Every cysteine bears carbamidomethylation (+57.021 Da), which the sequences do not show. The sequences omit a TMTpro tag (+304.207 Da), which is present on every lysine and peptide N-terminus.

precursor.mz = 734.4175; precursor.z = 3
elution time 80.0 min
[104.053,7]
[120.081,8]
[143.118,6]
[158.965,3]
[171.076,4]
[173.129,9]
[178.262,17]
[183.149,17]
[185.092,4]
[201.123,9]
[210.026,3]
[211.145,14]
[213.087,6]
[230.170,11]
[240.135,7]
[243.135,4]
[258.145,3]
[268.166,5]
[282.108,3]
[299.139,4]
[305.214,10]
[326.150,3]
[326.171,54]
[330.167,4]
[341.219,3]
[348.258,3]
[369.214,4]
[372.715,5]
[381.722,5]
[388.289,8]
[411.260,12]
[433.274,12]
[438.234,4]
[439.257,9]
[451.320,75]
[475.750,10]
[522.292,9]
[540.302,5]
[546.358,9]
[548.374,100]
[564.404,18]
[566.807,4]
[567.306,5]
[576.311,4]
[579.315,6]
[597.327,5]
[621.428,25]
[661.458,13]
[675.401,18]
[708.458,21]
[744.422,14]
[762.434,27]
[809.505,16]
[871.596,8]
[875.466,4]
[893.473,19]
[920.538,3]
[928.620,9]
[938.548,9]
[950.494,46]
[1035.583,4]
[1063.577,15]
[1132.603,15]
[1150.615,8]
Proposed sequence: QLESMGISLETSGIK (confident)
Mass error: +1.7 ppm
Intensity explained: 51%
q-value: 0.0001
Protein match: Kinesin-like protein KIF13A (Kif13a, Q9EQW7)
Location: 427-441
Protein's organism: Mus musculus
Measured neutral mass: 2200.231 Da
Ions assigned:
y(1): 451.320
b(6): 950.494
b(4): 762.434
y(3): 621.428
y(4): 708.458
b(5): 893.473
b(3): 675.401
y(2): 564.404
y(5): 809.505
b(7): 1063.577
b(8)-H2O: 1132.603
b(4)-H2O: 744.422
b(1): 433.274
intact tag: 305.214
b(2): 546.358
y(6): 938.548
internal IS-CO: 173.129
internal IS: 201.123
b(8): 1150.615
imm(M): 104.053
internal GIS-H2O: 240.135
b(5)-H2O: 875.466
internal LE: 243.135
internal LES: 330.167
a(7): 1035.583
internal GIS: 258.145
y(6)-H2O: 920.538

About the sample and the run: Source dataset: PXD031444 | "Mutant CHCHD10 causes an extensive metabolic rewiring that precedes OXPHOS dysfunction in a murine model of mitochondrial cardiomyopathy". Sample species: Mus musculus. Experimental condition: material: heart. Protein cleavage by trypsin. The measurements used Orbitrap Fusion Lumos as the mass spectrometer and HCD for fragmentation.